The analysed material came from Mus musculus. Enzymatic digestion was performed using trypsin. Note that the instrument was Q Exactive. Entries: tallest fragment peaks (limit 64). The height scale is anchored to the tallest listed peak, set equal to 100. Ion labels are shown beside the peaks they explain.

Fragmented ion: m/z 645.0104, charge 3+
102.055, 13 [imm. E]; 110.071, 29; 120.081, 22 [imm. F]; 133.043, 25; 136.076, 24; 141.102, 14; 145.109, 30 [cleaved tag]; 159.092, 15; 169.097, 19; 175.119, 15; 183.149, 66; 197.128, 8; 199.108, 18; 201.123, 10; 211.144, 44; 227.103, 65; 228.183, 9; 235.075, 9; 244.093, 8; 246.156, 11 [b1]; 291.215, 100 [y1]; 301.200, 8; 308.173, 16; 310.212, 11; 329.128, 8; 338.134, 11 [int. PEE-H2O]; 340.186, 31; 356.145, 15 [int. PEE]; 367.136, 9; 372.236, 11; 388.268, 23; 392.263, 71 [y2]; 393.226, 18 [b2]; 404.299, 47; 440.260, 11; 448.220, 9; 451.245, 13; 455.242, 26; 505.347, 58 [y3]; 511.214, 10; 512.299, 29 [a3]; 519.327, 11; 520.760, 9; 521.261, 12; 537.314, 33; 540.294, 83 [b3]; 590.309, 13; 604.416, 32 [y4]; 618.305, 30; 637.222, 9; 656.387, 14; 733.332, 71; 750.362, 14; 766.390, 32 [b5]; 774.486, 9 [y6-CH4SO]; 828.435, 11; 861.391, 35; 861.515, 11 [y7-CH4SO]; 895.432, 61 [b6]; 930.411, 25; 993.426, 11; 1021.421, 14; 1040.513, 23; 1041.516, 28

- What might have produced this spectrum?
  [+144.1021]-TFFPEEISSM[+15.9949]VLTK[+144.1021], probability 99%

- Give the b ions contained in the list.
  b1, b2, b3, b5 and b6.

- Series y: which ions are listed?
  y1, y2, y3 and y4.

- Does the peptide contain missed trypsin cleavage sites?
  Count: 0.

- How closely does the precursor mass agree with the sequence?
  The calculated m/z comes out at 645.0125, for an error of -3.3 ppm.